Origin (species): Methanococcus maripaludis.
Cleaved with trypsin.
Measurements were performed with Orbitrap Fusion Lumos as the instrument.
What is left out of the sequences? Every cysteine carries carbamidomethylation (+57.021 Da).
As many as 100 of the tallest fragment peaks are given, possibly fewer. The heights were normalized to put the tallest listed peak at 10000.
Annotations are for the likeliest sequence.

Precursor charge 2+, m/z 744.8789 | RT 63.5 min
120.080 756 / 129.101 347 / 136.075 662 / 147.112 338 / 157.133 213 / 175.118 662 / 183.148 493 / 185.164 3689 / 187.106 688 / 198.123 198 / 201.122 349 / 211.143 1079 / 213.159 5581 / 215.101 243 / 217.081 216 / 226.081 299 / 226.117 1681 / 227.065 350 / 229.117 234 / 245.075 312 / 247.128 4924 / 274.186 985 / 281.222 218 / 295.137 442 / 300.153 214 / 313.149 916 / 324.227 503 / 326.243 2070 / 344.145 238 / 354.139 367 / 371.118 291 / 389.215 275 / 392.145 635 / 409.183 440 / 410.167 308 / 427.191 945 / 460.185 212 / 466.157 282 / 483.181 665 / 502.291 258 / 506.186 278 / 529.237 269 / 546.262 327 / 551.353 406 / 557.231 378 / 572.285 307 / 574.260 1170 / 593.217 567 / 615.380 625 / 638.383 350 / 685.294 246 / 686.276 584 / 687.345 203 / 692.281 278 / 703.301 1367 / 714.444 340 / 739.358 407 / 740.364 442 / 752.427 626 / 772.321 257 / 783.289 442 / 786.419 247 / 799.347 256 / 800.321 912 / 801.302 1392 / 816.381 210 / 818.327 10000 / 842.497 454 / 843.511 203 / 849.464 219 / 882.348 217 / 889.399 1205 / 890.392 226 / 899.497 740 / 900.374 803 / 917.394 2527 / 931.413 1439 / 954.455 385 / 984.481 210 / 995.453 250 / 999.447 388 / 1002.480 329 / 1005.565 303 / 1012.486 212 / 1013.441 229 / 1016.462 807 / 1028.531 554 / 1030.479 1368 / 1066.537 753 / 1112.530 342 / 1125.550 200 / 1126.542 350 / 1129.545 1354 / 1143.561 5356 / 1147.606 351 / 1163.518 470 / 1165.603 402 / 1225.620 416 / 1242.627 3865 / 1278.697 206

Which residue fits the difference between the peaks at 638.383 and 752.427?
A difference of 114.044 is observed; it matches asparagine (N), residue mass 114.043.

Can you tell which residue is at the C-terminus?
D (aspartate).

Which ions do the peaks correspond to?
mz,ion
120.080,imm F
185.164,a2
213.159,b2
229.117,y2-H2O
247.128,y2
295.137,internal-PQS-H2O
313.149,internal-PQS
324.227,internal-IIP
326.243,b3
344.145,internal-EDV
392.145,internal-FED
427.191,internal-PQSN
506.186,internal-NFED
551.353,b5
574.260,internal-PQSNF
638.383,b6
703.301,internal-PQSNFE
752.427,b7
899.497,b8
1028.531,b9
1125.550,b10-H2O
1126.542,b10-NH3
1143.561,b10
1163.518,y10
1242.627,b11

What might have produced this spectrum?
VIIPQSNFEDVID (0.99)

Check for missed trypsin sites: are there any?
No.

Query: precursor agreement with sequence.
A theoretical m/z of 744.8827 puts the error at -5.1 ppm.

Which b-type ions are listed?
b2, b3, b5, b6, b7, b8, b9, b10 and b11.